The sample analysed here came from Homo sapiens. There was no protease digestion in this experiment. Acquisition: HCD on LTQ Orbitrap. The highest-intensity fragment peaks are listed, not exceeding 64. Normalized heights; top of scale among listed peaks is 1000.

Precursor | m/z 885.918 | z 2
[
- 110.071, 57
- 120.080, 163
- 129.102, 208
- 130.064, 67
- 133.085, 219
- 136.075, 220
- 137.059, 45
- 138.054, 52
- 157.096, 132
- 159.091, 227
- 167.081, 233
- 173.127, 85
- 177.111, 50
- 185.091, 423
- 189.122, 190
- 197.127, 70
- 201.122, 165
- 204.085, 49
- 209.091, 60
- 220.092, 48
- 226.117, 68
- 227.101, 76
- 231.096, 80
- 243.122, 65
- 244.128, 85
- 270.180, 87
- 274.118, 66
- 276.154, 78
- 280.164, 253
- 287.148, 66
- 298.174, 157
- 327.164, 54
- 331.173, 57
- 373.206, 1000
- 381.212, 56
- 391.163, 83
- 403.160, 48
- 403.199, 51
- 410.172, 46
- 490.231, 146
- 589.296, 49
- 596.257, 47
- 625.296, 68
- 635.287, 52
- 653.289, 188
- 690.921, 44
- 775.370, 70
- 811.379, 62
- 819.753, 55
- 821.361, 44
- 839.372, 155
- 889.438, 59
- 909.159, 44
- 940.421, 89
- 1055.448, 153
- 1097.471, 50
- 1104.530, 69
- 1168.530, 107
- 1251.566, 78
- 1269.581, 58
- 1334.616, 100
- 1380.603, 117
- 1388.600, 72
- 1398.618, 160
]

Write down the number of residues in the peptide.
Length: 15 residues.

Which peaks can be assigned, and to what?
373.206 y4 | 185.091 internal-PS | 280.164 internal-PSI-H2O | 167.081 internal-PS-H2O | 159.091 imm W | 136.075 imm Y | 189.122 y2 | 653.289 b5 | 201.122 internal-SI | 1398.618 b11 | 298.174 internal-PSI | 839.372 b6 | 1055.448 b8 | 490.231 b4 | 157.096 internal-PS-CO | 1380.603 b11-H2O | 1168.530 b9 | 1334.616 b11-CH4SO | 940.421 b7 | 173.127 internal-SI-CO | 244.128 b2 | 391.163 b3 | 231.096 internal-TE | 276.154 y3 | 1251.566 b10-H2O | 227.101 b2-NH3 | 775.370 b6-CH4SO | 1104.530 b9-CH4SO | 226.117 b2-H2O | 625.296 a5 | 811.379 a6 | 1269.581 b10 | 327.164 b3-CH4SO | 635.287 b10++ | 589.296 b5-CH4SO | 403.160 internal-WTD | 410.172 internal-M[Oxidation]VY | 821.361 b6-H2O

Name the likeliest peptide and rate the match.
{"DKM[Oxidation]VYWTDITEPSIG": "almost certain"}

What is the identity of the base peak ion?
The ion at m/z 373.206 is y4, corresponding to the last 4 residues (PSIG), charge 1+.